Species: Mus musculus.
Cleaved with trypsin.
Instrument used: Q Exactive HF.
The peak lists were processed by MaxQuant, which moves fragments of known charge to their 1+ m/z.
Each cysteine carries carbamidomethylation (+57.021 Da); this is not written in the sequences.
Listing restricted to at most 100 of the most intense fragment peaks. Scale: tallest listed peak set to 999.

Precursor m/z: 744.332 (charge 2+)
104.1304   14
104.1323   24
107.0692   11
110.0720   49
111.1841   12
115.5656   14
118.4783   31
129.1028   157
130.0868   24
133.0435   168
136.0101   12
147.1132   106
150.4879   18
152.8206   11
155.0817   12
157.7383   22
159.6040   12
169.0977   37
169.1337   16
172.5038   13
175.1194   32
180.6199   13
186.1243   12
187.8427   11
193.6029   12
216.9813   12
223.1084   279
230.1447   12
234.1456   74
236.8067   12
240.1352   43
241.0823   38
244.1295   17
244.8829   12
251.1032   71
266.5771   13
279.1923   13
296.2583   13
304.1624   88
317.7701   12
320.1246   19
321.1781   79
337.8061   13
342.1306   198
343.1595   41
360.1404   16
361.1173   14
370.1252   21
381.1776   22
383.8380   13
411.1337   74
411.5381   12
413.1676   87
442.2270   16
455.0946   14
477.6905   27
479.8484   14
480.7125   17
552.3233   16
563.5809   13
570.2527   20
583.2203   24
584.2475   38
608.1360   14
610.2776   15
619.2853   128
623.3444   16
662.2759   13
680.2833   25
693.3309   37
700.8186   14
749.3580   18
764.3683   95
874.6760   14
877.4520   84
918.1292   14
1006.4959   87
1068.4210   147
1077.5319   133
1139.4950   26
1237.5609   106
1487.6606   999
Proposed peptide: unknown